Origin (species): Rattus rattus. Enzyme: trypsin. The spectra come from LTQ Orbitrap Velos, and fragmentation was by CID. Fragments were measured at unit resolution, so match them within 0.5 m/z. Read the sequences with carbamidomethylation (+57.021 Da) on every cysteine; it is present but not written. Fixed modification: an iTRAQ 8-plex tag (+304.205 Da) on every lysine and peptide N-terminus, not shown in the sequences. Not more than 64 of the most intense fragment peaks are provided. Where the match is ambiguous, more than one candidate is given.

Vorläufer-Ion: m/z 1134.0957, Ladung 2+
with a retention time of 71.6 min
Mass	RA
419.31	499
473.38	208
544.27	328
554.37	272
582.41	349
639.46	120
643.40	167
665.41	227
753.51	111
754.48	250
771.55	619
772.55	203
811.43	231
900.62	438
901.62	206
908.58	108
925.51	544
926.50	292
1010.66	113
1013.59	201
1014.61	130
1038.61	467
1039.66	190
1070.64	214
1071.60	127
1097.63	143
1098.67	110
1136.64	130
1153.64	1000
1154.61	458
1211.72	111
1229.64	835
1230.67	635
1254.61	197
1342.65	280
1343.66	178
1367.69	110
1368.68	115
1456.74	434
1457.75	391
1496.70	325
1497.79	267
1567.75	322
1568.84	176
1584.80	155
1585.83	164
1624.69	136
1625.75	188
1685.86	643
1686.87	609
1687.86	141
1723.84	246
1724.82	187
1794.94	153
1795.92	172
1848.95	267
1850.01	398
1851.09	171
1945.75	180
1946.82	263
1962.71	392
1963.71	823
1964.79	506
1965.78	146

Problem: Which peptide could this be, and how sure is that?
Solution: NYTQNIDTLEQVAGIQR
Posterior probability: 0.99

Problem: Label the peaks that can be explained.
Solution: 473.38 (y4+); 544.27 (y5+); 643.40 (y6+); 771.55 (y7+); 900.62 (y8+); 1013.59 (y9+); 1229.64 (y11+); 1342.65 (y12+); 1456.74 (y13+); 1584.80 (y14+); 1685.86 (y15+); 1848.95 (y16+); 419.31 (b1+); 582.41 (b2+); 811.43 (b4+); 925.51 (b5+); 1038.61 (b6+); 1153.64 (b7+); 1254.61 (b8+); 1367.69 (b9+); 1496.70 (b10+); 1624.69 (b11+); 1723.84 (b12+); 1794.94 (b13+); 753.51 (y7-H2O+); 754.48 (y7-NH3+); 1097.63 (y10-NH3+); 1211.72 (y11-H2O+); 665.41 (b3-H2O+); 908.58 (b5-NH3+); 1136.64 (b7-NH3+); 554.37 (a2+); 1010.66 (a6+); 772.55 (y7+ isotope); 901.62 (y8+ isotope); 926.50 (b5+ isotope); 1014.61 (y9+ isotope); 1039.66 (b6+ isotope); 1098.67 (y10-NH3+ isotope); 1154.61 (b7+ isotope); 1230.67 (y11+ isotope); 1343.66 (y12+ isotope); 1368.68 (b9+ isotope); 1457.75 (y13+ isotope); 1497.79 (b10+ isotope); 1585.83 (y14+ isotope); 1686.87 (y15+ isotope); 1724.82 (b12+ isotope); 1795.92 (b13+ isotope)

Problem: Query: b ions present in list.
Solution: b1, b2, b4, b5, b6, b7, b8, b9, b10, b11, b12 and b13.

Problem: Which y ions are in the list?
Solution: y4, y5, y6, y7, y8, y9, y11, y12, y13, y14, y15 and y16.